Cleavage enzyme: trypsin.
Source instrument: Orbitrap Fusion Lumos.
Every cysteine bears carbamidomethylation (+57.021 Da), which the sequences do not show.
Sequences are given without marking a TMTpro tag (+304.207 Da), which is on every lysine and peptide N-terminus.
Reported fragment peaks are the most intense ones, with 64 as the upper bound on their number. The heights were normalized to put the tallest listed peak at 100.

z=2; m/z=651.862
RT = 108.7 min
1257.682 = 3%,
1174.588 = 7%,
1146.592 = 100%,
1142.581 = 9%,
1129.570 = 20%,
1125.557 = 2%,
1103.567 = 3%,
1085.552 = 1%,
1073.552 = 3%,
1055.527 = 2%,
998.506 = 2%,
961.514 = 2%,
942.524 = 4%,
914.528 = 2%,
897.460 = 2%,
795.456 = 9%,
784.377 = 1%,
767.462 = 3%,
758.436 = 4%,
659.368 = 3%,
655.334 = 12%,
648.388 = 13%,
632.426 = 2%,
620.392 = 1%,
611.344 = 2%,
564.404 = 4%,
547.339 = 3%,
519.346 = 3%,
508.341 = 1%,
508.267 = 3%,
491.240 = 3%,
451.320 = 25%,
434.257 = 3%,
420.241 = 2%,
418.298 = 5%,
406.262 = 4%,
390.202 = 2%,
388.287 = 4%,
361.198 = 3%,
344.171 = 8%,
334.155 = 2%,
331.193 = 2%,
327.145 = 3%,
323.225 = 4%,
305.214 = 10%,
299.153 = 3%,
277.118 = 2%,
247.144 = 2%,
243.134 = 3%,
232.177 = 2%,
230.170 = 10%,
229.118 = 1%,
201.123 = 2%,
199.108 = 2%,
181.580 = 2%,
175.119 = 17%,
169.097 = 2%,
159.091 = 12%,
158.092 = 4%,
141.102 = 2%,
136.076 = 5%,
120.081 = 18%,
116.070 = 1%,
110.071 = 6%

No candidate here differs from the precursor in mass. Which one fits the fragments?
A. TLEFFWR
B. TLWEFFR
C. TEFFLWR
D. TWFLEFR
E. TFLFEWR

TLEFFWR, option A.

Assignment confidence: near certain
Peak labels: 120.081: immonium F; 175.119: y1; 648.388: b3; 159.091: immonium W; 655.334: y4; 305.214: cleaved tag; 795.456: b4; 344.171: y2-NH3; 942.524: b5; 406.262: b1; 158.092: y1-NH3; 767.462: a4; 508.267: y3; 491.240: y3-NH3; 361.198: y2; 519.346: b2; 914.528: a5; 897.460: y6; 390.202: int(LEF); 784.377: y5; 620.392: a3